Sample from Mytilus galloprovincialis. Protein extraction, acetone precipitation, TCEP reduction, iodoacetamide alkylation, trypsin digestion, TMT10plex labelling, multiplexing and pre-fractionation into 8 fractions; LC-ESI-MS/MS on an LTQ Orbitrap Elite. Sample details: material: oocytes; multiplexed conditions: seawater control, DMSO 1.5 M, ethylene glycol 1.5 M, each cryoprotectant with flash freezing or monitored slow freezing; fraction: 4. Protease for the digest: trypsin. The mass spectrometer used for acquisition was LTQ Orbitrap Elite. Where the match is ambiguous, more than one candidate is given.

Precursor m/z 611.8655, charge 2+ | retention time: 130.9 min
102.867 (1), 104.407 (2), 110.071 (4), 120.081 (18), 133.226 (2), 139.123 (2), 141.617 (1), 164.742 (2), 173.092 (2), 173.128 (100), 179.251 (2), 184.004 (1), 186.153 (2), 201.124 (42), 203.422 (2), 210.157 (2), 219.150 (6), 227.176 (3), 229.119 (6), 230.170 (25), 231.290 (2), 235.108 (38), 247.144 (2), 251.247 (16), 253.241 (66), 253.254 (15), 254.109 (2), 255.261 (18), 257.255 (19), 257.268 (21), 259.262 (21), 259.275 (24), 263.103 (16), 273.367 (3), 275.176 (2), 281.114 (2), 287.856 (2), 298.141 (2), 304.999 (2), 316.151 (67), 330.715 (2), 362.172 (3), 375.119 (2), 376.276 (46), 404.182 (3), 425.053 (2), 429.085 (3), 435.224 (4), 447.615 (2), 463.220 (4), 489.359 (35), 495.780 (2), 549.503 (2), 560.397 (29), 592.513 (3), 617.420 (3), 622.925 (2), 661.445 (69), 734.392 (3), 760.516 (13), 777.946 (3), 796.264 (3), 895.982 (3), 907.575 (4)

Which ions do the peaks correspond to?
immonium F	120.081
internal-TA	173.092
a(2)	173.128
b(2)	201.124
internal-FV-CO	219.150
internal-ID	229.119
cleaved tag	230.170
internal-DF-CO	235.108
internal-FV	247.144
internal-DF	263.103
b(3)-H2O	298.141
b(3)	316.151
internal-DFV	362.172
y(1)	376.276
a(4)	435.224
b(4)	463.220
y(2)	489.359
y(3)	560.397
y(4)	661.445
y(5)	760.516
y(6)	907.575

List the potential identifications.
SIDFVTALK(+229.16)
Probability correct: 0.99

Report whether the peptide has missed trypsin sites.
No missed sites.

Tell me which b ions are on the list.
b2, b3 and b4.

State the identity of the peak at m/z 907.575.
At m/z 907.575: y(6), corresponding to the last 6 residues (FVTALK), charge 1+.

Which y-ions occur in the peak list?
y1, y2, y3, y4, y5 and y6.